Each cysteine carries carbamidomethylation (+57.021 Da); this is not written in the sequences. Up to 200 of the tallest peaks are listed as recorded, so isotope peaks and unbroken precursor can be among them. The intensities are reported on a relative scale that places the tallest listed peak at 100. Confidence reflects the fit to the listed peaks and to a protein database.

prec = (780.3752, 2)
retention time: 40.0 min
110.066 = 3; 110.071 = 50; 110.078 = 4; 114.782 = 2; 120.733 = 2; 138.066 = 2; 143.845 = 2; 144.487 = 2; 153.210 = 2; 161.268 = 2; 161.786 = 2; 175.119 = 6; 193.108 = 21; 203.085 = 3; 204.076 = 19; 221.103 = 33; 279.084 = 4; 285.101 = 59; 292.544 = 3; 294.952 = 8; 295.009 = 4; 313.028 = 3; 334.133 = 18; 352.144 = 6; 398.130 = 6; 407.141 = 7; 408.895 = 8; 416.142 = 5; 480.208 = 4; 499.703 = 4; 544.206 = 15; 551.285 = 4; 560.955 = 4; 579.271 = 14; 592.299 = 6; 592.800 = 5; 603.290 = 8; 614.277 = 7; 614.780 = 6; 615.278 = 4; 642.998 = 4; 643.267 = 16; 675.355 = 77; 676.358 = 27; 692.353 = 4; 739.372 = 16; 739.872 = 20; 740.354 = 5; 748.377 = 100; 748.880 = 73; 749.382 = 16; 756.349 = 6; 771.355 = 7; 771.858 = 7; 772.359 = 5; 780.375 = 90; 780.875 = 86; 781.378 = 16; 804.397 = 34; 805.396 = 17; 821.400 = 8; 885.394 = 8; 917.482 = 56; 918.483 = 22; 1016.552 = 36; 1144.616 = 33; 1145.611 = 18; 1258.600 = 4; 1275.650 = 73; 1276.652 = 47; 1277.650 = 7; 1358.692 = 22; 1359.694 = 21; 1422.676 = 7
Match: HM(ox)MQVIEPQFQR, probability 99%
Formula: C67H106N20O19S2 | Error: -1.7 ppm | Share of listed intensity explained: 83% | Cleavages seen: 8 of 11 | Protein match: F-box/WD repeat-containing protein 7 (FBXW7, Q969H0) | Taxon: Homo sapiens | Measured neutral mass: 1558.736 Da | Order not shown by the fragments: P8-Q11
Peak assignments: 110.071: imm H | 175.119: y1 | 221.103: b2-64 | 279.084: internal M(ox)M | 285.101: b2 | 352.144: b3-64 | 398.130: b3-18 | 407.141: internal M(ox)MQ | 416.142: b3 | 579.271: b5-64 | 643.267: b5 | 675.355: y5 | 676.358: y5 13C | 692.353: b6-64 | 748.377: parent-64^2 | 748.880: parent-64^2 13C | 749.382: parent-64^2 13C2 | 756.349: b6 | 771.858: parent-17^2 | 772.359: parent-17^2 13C | 780.375: parent^2 | 780.875: parent^2 13C | 781.378: parent^2 13C2 | 804.397: y6 | 805.396: y6 13C | 821.400: b7-64 | 885.394: b7 | 917.482: y7 | 918.483: y7 13C | 1016.552: y8 | 1144.616: y9 | 1145.611: y9 13C | 1275.650: y10 | 1276.652: y10 13C | 1277.650: y10 13C2 | 1358.692: y11-64 | 1359.694: y11-64 13C | 1422.676: y11

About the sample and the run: The sample analysed here came from Homo sapiens. enzyme=trypsin. The fragments were produced by HCD.